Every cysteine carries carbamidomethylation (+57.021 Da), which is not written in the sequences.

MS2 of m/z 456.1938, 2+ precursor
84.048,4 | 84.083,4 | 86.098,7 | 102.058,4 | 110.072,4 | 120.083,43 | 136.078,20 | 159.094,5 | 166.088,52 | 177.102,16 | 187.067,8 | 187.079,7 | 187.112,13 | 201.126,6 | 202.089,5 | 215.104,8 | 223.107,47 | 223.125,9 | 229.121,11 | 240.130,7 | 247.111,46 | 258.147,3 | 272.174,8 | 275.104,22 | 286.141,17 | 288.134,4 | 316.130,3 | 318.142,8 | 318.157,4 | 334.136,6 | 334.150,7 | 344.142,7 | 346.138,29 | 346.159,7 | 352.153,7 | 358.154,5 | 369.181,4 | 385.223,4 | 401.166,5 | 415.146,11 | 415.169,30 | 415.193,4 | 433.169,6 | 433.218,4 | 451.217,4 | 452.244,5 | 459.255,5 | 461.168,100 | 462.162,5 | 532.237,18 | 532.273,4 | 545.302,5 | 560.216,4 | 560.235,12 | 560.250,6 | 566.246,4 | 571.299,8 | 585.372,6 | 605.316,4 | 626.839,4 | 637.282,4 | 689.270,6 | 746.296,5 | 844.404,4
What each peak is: 166.088 y1 +F | 223.107 y2 +G | 352.153 y3 +E | 451.217 y4 +V | 566.246 y5 +D | 637.282 y6 +A | 275.104 b2 +(-17.03)-QY | 346.138 b3 +A | 461.168 b4 +D | 560.235 b5 +V | 689.270 b6 +E | 746.296 b7 +G | 334.136 y3-H2O | 247.111 a2 | 318.142 a3 | 433.169 a4 | 532.237 a5 | 215.104 int(DV) | 286.141 int(ADV) | 401.166 int(DVEG) | 120.083 imm F | 136.078 imm Y
Call: (-17.03)-QYADVEGF
Probability: 99%
Chemical formula: C42H54N8O15
Error: +2.4 ppm
Bond coverage: 6 of 7
Order not fixed by the main ion series: Q1-Y2

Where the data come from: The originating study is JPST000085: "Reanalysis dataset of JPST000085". Derived from Homo sapiens. The digesting enzyme was trypsin. Measured on TripleTOF 5600.